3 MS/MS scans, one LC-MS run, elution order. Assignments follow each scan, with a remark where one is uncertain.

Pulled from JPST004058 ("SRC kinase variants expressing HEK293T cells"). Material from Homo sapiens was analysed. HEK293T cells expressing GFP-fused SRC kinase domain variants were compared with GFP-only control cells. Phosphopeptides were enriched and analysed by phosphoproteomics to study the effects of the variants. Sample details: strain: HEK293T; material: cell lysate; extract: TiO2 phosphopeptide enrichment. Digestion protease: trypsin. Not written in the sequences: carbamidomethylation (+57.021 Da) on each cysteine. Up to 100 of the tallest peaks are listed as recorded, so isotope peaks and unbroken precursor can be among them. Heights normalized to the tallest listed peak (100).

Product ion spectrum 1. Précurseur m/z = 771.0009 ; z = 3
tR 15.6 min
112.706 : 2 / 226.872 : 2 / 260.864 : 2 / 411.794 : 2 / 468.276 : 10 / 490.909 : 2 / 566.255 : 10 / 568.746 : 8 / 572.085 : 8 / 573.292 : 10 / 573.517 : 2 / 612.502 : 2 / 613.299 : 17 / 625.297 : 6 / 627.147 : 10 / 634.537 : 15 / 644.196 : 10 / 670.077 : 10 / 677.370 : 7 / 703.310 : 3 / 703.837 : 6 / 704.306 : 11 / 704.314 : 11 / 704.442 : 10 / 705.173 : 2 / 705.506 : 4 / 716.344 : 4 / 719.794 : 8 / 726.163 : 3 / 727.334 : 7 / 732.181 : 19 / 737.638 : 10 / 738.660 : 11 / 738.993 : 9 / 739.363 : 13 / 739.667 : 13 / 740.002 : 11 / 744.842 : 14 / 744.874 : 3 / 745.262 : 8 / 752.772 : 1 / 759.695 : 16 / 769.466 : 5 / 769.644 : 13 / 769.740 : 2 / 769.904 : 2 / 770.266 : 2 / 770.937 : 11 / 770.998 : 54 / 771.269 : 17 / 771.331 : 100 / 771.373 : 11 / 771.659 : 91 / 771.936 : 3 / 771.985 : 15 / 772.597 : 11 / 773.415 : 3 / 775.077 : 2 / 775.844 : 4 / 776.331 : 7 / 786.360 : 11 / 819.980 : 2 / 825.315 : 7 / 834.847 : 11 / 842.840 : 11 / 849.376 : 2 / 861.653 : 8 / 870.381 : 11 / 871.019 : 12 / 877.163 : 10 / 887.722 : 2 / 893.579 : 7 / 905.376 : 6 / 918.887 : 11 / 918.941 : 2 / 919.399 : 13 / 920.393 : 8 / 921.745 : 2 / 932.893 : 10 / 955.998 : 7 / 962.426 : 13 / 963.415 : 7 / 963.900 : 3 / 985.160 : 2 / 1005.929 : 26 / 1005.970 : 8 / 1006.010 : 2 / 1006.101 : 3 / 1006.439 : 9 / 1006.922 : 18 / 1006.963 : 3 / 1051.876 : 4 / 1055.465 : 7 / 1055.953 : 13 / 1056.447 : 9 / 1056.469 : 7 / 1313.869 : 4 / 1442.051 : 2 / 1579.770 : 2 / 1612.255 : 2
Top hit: no peptide assigned

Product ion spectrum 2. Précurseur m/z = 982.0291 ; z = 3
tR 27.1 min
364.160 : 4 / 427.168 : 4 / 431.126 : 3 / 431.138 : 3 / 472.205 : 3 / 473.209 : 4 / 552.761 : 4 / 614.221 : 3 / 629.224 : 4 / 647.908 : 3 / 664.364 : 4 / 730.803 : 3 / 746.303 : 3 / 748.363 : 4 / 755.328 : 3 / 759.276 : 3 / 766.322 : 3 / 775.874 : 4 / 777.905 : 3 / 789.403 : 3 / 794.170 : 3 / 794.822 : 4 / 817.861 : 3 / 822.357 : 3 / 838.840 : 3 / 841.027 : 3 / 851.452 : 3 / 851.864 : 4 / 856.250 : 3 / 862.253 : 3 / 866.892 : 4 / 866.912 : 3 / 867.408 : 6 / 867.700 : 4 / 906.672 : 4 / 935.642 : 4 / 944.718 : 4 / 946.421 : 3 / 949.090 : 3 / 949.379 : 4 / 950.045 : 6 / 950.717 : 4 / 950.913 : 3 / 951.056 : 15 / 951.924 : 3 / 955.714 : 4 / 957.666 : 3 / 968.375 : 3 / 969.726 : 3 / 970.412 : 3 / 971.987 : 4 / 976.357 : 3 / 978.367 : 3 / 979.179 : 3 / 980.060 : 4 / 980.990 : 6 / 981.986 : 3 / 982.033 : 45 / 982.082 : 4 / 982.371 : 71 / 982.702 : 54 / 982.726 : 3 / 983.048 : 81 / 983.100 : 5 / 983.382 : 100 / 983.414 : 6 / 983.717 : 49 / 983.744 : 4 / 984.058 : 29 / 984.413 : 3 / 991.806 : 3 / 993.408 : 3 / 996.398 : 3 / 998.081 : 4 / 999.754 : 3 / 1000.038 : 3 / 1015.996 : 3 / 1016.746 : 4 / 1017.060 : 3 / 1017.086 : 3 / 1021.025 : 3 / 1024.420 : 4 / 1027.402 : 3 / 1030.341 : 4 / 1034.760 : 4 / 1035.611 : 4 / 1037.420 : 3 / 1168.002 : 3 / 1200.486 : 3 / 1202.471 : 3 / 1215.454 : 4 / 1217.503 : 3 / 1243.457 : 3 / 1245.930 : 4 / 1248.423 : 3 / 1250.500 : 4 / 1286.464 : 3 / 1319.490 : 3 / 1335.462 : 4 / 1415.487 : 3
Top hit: VEENPDADSDFDAKS(ph)S(ph)ADDEIEETR (prob. 25%); VEENPDADSDFDAKSS(ph)ADDEIEET(ph)R (prob. 15%); VEENPDADSDFDAKS(ph)SADDEIEET(ph)R (prob. 10%); VEENPDADS(ph)DFDAKSS(ph)ADDEIEETR (prob. 5%)
The site of the modification is ambiguous.
Fragment matches for the first candidate:
472.205  b4
755.328  b7
614.221  y10-NH3²⁺
1202.471  b11-NH3
978.367  b18-H3PO4²⁺
949.379  p-H3PO4³⁺
976.357  p-NH3³⁺
982.033  p³⁺
982.371  p³⁺ M+1
982.702  p³⁺ M+2

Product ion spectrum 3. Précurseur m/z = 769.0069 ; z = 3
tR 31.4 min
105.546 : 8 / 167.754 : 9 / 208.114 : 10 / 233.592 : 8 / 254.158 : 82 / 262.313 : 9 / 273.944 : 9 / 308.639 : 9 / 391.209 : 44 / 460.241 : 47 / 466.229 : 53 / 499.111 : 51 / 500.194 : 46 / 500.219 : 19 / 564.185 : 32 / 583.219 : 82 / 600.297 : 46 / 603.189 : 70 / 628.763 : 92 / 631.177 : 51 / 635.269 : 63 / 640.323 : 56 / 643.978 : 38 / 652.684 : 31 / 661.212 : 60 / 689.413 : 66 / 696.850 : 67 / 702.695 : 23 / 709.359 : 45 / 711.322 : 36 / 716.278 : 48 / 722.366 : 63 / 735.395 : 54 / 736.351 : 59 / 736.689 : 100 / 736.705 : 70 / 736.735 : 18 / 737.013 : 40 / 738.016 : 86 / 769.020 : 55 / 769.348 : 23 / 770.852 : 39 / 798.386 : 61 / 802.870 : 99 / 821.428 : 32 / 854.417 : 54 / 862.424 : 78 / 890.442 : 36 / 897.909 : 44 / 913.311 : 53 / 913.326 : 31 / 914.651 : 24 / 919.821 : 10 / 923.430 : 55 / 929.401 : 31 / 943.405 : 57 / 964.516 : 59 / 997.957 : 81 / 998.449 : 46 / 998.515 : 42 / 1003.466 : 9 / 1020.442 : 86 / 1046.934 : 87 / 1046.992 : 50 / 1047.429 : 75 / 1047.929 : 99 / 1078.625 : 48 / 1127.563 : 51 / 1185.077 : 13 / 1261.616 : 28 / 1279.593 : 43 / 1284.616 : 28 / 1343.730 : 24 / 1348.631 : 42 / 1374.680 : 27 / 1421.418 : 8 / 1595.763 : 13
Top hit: VISDS(ph)ESDIGGSDVEFKPDTK (prob. 30%); VISDSES(ph)DIGGSDVEFKPDTK (prob. 20%); VIS(ph)DSESDIGGSDVEFKPDTK (prob. 20%); VISDSESDIGGS(ph)DVEFKPDTK (prob. 15%)
The site of the modification is ambiguous.
Fragment matches for the first candidate:
460.241  y4
735.395  y6
1279.593  y12
640.323  y12²⁺
696.850  y13²⁺
1046.934  y19²⁺
913.326  b8
1261.616  y12-H2O
1374.680  y13-H2O
997.957  y19-H3PO4²⁺
1020.442  b19-H2O²⁺
736.351  p-H3PO4³⁺
499.111  internal SDS(ph)E
736.689  p-H3PO4³⁺ M+1
998.449  y19-H3PO4²⁺ M+1
1047.429  y19²⁺ M+1
1047.929  y19²⁺ M+2